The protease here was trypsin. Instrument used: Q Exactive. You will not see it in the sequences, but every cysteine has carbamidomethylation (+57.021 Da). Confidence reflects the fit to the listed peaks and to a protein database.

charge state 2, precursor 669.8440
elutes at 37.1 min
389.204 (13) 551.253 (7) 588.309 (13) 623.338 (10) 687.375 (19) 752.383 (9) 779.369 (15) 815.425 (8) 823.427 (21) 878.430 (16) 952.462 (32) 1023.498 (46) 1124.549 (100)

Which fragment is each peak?
y5 at 623.338; y6 at 752.383; y7 at 823.427; y8 at 952.462; y9 at 1023.498; y10 at 1124.549

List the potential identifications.
1. TLTAEAESFLKE	99%

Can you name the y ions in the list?
y5, y6, y7, y8, y9 and y10.

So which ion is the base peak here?
Peak m/z 1124.549 -> y10: the last 10 residues (TAEAESFLKE), charge 1+.

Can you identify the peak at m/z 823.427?
The m/z 823.427 peak is y7, meaning the last 7 residues (AESFLKE), charge 1+.